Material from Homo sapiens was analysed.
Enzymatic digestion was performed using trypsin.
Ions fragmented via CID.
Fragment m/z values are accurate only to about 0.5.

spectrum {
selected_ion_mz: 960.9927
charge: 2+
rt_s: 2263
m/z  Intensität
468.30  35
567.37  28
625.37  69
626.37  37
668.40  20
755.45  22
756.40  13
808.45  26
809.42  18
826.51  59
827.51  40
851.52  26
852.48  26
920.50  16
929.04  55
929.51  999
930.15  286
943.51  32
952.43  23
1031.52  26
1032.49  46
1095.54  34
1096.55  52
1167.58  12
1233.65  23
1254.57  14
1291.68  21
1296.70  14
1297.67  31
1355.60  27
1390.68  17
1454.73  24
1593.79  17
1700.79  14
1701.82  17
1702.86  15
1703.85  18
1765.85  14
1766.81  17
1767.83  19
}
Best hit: (tmtpro)-YVTSAPM(ox)PEPQAPGR
Probability correct: 0.90
Precursor error: -1.4 ppm
Precursor neutral mass: 1919.971 Da
Order not fixed by the main ion series: P6-M7, P10-R15
Identified fragments: 468.30 -> b1 | 567.37 -> b2 | 625.37 -> y6 | 626.37 -> y6 isotope | 668.40 -> b3 | 755.45 -> b4 | 756.40 -> b4 isotope | 808.45 -> b5-H2O | 826.51 -> b5 | 827.51 -> b5 isotope | 851.52 -> y8 | 1095.54 -> y10 | 1167.58 -> b8 | 1296.70 -> b9